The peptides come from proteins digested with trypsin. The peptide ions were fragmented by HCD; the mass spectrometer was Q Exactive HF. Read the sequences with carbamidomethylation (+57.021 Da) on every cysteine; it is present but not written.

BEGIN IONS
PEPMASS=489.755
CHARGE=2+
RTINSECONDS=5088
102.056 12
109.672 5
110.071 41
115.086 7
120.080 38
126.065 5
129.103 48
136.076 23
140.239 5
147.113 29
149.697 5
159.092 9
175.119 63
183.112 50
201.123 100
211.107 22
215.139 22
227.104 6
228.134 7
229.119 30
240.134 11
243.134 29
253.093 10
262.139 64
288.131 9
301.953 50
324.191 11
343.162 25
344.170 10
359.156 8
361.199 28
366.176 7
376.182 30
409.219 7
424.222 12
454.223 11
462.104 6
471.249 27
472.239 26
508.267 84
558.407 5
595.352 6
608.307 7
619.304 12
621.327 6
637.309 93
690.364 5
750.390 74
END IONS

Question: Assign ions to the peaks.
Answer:
175.119,y1
361.199,y2
508.267,y3
637.309,y4
750.390,y5
229.119,b2
471.249,b4
344.170,y2-NH3
619.304,y4-H2O
211.107,b2-H2O
324.191,b3-H2O
102.056,a1
201.123,a2
215.139,int. IE-CO
243.134,int. IE
120.080,imm(F)
159.092,imm(W)

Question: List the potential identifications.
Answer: EVIEFWR (confidence 0.99)

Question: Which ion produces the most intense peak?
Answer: m/z 201.123 is identified as a2, representing the first 2 residues (EV), charge 1+, minus CO.

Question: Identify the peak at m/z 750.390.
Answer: m/z 750.390 = y5; the last 5 residues (IEFWR), charge 1+.

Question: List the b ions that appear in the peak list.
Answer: b2 and b4.

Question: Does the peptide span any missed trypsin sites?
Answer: No missed cleavages.